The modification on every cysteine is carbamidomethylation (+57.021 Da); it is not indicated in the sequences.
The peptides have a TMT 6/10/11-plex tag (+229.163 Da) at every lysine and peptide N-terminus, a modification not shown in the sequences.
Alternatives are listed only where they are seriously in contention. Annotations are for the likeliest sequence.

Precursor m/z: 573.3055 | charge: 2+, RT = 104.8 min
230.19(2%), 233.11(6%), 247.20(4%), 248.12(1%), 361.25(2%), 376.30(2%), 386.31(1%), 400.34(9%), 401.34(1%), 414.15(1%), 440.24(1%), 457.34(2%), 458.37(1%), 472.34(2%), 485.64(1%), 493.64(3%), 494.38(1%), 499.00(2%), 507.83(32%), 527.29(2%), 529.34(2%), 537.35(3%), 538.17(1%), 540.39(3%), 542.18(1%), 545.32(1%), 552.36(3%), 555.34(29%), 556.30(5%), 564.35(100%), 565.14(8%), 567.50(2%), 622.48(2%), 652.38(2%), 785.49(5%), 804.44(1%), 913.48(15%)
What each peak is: 233.11 = y2 | 361.25 = y3 | 537.35 = a3 | 564.35 = p-H2O++ | 785.49 = b5 | 913.48 = b6
Shortlist:
1. TYAGYQTL (confidence 0.99)
Calculated monoisotopic mass: 1144.5967 Da
Precursor error: -0.2 ppm
Backbone bonds with an ion: 2 of 7
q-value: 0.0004
Order not fixed by the main ion series: T1-Y5, T7-L8

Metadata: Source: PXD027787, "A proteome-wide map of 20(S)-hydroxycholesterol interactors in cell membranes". Sample source (organism): Mus musculus. Sample conditions: strain: NIH3T3; material: cell lysate; extract: biotinylated 20(S)-hydroxycholesterol probe pulldown; method: TMT6plex labelling, real-time search. Protein digestion was performed with trypsin. The spectra were recorded with CID fragmentation. The fragment scans are low resolution (about ±0.5 m/z).